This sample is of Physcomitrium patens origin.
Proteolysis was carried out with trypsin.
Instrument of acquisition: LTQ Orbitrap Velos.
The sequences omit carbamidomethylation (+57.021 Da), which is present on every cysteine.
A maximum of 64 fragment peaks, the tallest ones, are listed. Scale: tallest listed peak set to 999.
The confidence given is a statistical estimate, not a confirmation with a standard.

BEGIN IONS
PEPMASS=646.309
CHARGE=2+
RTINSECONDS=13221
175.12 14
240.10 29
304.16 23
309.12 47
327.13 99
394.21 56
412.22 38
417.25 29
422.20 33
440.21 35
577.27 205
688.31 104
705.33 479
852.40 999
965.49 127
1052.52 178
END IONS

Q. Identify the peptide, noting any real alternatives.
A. (pyro)-QQSLFQCLER 99%

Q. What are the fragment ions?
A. y1 (175.12); y2 (304.16); y3 (417.25); y4 (577.27); y5 (705.33); y6 (852.40); y7 (965.49); y8 (1052.52); b2 (240.10); b3 (327.13); b4 (440.21); y5-NH3 (688.31); b3-H2O (309.12); b4-H2O (422.20); a4 (412.22)